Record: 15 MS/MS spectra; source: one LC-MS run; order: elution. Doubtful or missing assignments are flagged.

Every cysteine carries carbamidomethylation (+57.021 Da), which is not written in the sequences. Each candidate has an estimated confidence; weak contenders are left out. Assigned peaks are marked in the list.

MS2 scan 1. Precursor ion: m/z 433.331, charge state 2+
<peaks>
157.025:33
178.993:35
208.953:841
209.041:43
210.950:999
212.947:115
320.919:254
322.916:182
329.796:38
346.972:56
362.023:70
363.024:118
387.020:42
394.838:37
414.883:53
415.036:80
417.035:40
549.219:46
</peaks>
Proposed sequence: none found
Precursor neutral mass: 864.647 Da

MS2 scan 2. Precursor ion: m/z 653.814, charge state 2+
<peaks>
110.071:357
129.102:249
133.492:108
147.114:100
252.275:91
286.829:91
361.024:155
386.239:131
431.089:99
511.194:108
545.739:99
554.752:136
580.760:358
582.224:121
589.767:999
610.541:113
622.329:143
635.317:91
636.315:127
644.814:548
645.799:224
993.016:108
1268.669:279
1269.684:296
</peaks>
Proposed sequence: no reliable match
Precursor neutral mass: 1305.613 Da

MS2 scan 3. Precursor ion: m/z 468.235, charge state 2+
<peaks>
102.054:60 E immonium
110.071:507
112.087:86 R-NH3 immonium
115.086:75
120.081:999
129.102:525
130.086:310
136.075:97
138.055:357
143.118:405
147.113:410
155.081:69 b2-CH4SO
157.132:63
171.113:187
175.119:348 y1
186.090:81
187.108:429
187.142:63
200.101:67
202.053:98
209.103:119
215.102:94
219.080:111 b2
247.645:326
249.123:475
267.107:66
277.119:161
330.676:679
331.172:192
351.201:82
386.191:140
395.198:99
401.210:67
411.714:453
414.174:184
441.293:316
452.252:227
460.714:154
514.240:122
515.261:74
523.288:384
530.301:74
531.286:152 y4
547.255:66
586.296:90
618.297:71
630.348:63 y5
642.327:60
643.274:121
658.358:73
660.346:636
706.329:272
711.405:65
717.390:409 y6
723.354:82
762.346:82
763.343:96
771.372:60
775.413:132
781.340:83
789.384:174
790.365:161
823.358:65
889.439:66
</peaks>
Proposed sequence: AM[+15.9949]SVLNER, 75%
Precursor neutral mass: 934.455 Da

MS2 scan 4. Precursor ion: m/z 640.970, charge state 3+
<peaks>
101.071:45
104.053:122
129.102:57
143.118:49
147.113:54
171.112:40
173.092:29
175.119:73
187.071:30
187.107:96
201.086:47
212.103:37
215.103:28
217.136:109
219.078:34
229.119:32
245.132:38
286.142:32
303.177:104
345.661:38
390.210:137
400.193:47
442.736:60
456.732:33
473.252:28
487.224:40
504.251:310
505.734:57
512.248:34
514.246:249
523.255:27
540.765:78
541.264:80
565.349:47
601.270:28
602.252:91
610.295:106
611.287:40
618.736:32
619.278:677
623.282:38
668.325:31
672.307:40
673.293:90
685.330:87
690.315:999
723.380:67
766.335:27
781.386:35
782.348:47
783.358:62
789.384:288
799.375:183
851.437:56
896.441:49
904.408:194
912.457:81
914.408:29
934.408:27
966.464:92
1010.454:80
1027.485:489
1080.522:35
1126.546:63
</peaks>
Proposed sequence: no reliable match
Precursor neutral mass: 1919.888 Da

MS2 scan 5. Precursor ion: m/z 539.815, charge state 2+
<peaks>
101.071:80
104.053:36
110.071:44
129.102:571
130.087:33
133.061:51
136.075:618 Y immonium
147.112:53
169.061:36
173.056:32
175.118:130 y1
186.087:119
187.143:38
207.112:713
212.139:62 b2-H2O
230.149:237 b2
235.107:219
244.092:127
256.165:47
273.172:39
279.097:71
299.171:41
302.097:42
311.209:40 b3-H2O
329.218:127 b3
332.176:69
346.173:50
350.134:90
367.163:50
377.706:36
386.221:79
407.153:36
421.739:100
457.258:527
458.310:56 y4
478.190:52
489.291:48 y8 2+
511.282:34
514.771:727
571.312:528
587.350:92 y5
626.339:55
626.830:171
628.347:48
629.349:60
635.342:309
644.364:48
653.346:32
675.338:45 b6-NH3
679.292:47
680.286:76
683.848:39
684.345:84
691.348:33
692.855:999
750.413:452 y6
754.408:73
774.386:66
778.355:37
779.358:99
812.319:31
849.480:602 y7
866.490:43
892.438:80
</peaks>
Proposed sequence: TKVYEAIVR, 95%
PTMs: none; Calculated monoisotopic mass: 1077.6182 Da; Precursor neutral mass: 1077.615 Da

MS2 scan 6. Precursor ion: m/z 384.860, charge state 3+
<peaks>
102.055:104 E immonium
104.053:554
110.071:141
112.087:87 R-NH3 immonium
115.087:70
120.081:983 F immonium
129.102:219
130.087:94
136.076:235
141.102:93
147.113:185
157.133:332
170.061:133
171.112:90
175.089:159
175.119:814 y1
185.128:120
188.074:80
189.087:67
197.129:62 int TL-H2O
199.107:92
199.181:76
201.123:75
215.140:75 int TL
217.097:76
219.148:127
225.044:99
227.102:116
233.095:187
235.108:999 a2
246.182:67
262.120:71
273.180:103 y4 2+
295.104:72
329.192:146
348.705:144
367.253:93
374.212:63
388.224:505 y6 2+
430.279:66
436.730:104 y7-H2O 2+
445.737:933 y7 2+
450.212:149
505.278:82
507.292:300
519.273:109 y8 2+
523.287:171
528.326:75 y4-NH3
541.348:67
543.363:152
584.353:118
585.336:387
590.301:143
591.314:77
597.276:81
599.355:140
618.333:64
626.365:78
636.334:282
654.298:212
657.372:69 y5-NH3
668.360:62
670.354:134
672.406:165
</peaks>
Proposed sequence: DFDTETLRR, 90%
PTMs: none; Calculated monoisotopic mass: 1151.5571 Da; Precursor neutral mass: 1151.558 Da

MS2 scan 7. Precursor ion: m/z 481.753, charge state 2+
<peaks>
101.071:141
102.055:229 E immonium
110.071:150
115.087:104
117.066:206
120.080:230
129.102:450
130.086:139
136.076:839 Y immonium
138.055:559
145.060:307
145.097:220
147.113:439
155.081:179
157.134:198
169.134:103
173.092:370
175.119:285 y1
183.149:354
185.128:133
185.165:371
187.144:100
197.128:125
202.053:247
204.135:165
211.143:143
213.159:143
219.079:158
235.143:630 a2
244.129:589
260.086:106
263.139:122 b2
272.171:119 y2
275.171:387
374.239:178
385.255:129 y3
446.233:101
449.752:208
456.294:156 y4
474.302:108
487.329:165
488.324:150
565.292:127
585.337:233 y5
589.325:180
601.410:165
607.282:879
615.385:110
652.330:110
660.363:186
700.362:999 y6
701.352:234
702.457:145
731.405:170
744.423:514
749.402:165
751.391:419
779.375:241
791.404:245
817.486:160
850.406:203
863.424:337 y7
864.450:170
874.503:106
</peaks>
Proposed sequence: VYDEALPR, 98%
PTMs: none; Calculated monoisotopic mass: 961.4869 Da; Precursor neutral mass: 961.491 Da

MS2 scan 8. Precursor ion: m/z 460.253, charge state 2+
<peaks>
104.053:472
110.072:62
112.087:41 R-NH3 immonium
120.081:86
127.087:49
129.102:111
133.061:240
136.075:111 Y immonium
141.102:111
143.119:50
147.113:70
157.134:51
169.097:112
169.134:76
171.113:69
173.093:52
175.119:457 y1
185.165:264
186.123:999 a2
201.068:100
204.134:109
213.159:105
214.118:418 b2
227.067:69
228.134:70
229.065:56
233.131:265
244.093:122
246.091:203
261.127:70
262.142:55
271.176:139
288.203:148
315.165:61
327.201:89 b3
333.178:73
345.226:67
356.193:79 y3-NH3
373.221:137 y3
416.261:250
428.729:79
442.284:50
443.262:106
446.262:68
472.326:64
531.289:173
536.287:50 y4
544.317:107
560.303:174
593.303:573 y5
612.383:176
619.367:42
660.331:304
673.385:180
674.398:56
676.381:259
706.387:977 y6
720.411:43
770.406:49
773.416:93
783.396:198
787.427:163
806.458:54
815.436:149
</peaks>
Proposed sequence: NVLGYPTR, 75%
Precursor neutral mass: 918.491 Da
Probable co-eluting peptide: M[+15.9949]LEDAGLR, 2+, precursor 460.73. Ions: b2 261.127, y2 288.203, y3 345.226, y4 416.261, y5 531.289, y6 660.331, y7 773.416

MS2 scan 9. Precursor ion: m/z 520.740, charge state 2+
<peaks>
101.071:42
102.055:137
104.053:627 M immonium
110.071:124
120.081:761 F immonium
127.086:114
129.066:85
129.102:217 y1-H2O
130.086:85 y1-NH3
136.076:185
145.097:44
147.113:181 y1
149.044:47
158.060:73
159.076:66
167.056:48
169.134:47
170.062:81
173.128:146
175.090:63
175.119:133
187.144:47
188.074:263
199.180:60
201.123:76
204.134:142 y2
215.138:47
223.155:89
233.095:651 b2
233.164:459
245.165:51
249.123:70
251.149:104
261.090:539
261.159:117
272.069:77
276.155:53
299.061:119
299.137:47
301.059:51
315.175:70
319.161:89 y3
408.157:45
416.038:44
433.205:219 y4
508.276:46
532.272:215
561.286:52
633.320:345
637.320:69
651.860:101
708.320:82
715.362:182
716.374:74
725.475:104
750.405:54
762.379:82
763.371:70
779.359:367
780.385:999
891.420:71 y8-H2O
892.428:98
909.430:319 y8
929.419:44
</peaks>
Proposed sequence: MTIDFNDGK, 90%
PTMs: none; Calculated monoisotopic mass: 1039.4644 Da; Protein match: Regulation of enolase 1 (CUJ84_pRLN2000424, A0A2K9ZFC8); Position in protein: 1-9; Organism: Rhizobium leguminosarum; Precursor neutral mass: 1039.465 Da

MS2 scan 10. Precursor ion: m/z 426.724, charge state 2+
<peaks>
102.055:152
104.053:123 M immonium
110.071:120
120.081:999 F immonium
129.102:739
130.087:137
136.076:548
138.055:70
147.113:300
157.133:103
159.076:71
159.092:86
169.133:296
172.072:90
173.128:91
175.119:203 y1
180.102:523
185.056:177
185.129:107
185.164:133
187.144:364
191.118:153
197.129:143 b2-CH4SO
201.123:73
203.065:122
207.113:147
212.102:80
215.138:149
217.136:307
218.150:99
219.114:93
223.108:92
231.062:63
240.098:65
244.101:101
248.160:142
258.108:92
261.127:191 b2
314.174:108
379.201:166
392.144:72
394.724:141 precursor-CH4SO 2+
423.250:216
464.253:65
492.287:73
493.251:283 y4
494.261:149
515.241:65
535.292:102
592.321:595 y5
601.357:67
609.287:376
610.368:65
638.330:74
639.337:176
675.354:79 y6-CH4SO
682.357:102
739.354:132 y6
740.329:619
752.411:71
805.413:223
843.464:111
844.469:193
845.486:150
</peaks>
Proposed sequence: LM[+15.9949]VGFNR, 70%
Precursor neutral mass: 851.433 Da

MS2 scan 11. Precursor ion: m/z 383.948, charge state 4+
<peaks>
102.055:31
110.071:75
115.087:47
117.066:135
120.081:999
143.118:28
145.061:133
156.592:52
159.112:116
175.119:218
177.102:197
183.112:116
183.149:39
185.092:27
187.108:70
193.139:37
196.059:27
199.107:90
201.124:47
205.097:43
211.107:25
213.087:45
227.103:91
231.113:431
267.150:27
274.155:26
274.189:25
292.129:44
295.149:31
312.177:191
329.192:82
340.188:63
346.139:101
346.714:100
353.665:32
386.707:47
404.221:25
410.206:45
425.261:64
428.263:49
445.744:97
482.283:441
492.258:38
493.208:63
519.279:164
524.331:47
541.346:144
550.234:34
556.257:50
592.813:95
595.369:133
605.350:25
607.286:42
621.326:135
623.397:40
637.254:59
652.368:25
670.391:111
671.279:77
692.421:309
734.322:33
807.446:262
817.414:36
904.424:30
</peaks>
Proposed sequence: unidentified
Precursor neutral mass: 1531.763 Da

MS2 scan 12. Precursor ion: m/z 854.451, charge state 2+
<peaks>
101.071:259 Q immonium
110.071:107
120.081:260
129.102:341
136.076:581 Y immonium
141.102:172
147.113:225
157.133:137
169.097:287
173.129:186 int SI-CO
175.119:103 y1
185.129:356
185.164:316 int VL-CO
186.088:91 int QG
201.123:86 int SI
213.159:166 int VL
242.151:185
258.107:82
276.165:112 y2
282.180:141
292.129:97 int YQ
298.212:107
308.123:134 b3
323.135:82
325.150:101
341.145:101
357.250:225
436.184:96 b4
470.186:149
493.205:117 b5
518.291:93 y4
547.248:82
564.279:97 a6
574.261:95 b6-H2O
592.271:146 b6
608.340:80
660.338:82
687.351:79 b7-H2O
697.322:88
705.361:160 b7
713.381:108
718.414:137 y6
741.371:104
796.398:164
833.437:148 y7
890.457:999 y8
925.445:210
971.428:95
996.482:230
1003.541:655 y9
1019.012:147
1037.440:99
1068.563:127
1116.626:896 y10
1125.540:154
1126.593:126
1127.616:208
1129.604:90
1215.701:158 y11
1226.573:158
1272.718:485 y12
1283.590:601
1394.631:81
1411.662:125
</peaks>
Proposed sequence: SGYQGVLLGDSIEITR, 50% / SGYQGVLIGDSIEITR, 25% / SGYQGVLIGDSLEITR, 25%
The sequence fits with Ile and with Leu.
Precursor neutral mass: 1706.887 Da
Probable co-eluting peptide: IALQGTEAEGMSNLFK, 2+, precursor 854.93. Ions: y1 147.113, b2 185.129, b3 298.212, y5 608.340, b7 713.381, y7 796.398, y8 925.445, y9 996.482, y11 1226.573, y12 1283.590, y13 1411.662

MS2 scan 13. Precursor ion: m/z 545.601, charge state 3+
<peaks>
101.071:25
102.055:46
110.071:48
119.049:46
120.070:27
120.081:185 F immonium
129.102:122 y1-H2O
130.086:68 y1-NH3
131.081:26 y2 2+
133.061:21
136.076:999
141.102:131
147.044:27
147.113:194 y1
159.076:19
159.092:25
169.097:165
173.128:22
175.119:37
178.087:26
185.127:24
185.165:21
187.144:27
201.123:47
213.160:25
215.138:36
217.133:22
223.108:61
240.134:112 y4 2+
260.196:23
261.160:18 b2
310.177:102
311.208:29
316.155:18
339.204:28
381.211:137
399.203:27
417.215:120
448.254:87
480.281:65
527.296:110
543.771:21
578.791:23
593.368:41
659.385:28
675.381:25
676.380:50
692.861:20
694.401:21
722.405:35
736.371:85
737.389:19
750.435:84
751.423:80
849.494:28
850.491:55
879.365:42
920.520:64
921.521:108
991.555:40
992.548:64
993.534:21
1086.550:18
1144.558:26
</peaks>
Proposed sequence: FIDATKADM[+15.9949]FFANK, 40%
Precursor neutral mass: 1633.781 Da

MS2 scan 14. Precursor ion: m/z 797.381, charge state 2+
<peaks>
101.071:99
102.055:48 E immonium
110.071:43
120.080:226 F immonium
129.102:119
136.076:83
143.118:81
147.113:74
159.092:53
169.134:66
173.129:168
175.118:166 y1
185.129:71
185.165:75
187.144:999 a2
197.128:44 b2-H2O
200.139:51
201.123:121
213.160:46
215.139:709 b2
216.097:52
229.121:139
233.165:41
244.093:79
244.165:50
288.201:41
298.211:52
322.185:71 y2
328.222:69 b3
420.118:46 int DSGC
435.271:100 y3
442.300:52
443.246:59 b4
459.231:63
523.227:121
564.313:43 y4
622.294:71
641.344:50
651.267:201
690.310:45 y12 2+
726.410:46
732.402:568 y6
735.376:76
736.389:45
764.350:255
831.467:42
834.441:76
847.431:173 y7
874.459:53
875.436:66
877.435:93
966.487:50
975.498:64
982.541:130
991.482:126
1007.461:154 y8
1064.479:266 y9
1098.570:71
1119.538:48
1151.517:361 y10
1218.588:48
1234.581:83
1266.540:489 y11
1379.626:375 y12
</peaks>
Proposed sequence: TILDSGCDPAELFR, 99%
PTMs: only the fixed ones; Calculated monoisotopic mass: 1592.7505 Da; Precursor neutral mass: 1592.747 Da

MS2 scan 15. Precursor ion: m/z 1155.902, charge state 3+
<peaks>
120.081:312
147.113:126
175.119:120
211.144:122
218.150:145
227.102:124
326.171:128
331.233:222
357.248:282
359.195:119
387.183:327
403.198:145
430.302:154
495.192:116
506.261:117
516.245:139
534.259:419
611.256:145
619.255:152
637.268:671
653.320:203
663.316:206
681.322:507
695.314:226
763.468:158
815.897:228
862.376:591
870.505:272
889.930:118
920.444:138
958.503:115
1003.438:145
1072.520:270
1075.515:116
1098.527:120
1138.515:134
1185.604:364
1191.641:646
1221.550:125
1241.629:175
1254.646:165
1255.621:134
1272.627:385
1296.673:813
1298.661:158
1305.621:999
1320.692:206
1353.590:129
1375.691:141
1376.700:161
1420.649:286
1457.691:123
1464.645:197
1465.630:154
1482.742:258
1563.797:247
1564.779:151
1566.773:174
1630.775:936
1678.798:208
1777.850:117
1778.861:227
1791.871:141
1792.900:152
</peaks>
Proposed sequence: unassigned
Precursor neutral mass: 3464.684 Da
Some peaks fit a peptide that may have been co-isolated: DTGLFFPIDPGANASIGGM[+15.9949]ASTR, 2+, precursor 1156.05. Ions: y1 175.119, b5 534.259, b6 681.322, y7 695.314, y14 1305.621, y15 1420.649, y18 1777.850

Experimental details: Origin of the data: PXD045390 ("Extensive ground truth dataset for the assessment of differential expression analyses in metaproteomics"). The sample was digested using trypsin. Data were collected with HCD fragmentation on Orbitrap Exploris 480.